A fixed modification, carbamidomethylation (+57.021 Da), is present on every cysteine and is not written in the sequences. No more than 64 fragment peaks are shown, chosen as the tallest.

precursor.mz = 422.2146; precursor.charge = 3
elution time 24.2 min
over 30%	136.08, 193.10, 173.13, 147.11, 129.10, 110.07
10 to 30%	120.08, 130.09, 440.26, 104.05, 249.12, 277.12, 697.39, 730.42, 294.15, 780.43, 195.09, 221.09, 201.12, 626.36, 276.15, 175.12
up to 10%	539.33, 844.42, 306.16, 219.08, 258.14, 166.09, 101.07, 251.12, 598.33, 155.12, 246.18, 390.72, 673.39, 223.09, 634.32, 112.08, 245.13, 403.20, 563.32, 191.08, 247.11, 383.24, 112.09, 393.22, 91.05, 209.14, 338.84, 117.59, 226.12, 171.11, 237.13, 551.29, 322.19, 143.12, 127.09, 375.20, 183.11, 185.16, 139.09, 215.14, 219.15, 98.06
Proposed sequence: GYTVM[Oxidation]ASVGHVK
Posterior probability: 0.99
Lower-ranked matches: n/a
Mods: oxidation on M5; Formula: C55H89N15O17S; Error: -4.9 ppm; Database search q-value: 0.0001; From protein: DNA topoisomerase 1 (topA, A0A0K2G8P4); Organism: Nitrospira moscoviensis
Peak labels: 147.11 [y1], 246.18 [y2], 383.24 [y3], 440.26 [y4], 539.33 [y5], 626.36 [y6], 697.39 [y7], 844.42 [y8], 221.09 [b2], 129.10 [y1-H2O], 130.09 [y1-NH3], 780.43 [y8-CH4SO], 403.20 [b4-H2O], 193.10 [a2], 173.13 [int TV-CO], 183.11 [int TV-H2O], 191.08 [int M[Oxidation]A-CO], 195.09 [int GH], 201.12 [int TV], 209.14 [int HV-CO], 219.08 [int M[Oxidation]A], 237.13 [int HV], 247.11 [int VM[Oxidation]], 258.14 [int ASV], 294.15 [int VGH], 393.22 [int VGHV], 104.05 [Imm-M], 110.07 [Imm-H], 136.08 [Imm-Y]

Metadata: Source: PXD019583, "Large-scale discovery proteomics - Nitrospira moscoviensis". Derived from Nitrospira moscoviensis. Sample conditions: run type: fraction series; strain: M-1; genome: NZ_CP011801.1; material: cells; medium: NOB mineral salts medium with nitrite; setting: membrane bioreactor, steady state; extract: soluble protein fraction, high pH reversed-phase fractionated; fraction: high pH fraction 4. Proteins were digested with trypsin. Instrument for these spectra: Q Exactive.